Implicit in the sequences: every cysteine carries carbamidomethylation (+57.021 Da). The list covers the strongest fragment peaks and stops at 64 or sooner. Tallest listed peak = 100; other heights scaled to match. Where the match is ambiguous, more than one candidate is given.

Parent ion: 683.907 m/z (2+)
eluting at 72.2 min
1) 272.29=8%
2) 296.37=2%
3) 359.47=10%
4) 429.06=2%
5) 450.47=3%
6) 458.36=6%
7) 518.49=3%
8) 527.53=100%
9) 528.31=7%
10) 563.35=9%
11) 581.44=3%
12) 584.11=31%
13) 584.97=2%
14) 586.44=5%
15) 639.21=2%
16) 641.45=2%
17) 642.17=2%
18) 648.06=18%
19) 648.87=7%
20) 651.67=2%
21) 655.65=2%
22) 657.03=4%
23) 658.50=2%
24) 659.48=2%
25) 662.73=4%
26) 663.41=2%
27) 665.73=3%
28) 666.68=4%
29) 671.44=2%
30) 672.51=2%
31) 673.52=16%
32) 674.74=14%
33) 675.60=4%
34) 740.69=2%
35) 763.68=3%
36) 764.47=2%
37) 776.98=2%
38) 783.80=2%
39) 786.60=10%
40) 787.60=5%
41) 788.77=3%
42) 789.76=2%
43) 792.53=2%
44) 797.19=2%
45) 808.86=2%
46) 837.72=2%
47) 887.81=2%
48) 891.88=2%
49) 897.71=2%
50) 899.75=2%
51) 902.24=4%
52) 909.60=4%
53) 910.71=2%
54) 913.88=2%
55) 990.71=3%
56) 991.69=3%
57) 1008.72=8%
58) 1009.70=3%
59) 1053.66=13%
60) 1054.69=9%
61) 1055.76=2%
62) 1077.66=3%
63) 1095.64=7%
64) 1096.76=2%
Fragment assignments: 272.29 [y2 +PR], 359.47 [y3 +S], 458.36 [y4 +V], 586.44 [y5 +Q], 673.52 [y6 +S], 786.60 [y7 +L], 899.75 [y8 +L], 1053.66 [y10 +PG], 527.53 [y10++], 584.11 [y11++ +L], 581.44 [b6], 909.60 [b9 +LSQ], 1008.72 [b10 +V], 1095.64 [b11 +S], 563.35 [b6-H2O], 763.68 [b8-H2O], 990.71 [b10-H2O], 1077.66 [b11-H2O], 787.60 [y7 isotope], 910.71 [b9 isotope], 1009.70 [b10 isotope], 1054.69 [y10 isotope], 1096.76 [b11 isotope]
Interpretation: LSLPGLLSQVSPR (almost certain)
Modified residues: none; Explained intensity: 67%; Backbone bonds with an ion: 9 of 12; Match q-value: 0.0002; Precursor neutral mass: 1365.799 Da

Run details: Sample species: Mus musculus. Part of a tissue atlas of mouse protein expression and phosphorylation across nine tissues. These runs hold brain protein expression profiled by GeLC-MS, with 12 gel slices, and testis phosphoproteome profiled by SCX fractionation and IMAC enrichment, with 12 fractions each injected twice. Sample details: run type: fraction series; material: brain; extract: whole proteome, in-gel tryptic digest; fraction: 3. Proteins were subjected to digestion with trypsin. For these measurements the instrument was LTQ Orbitrap and fragmentation was done by CID. The fragment scans are low resolution (about ±0.5 m/z).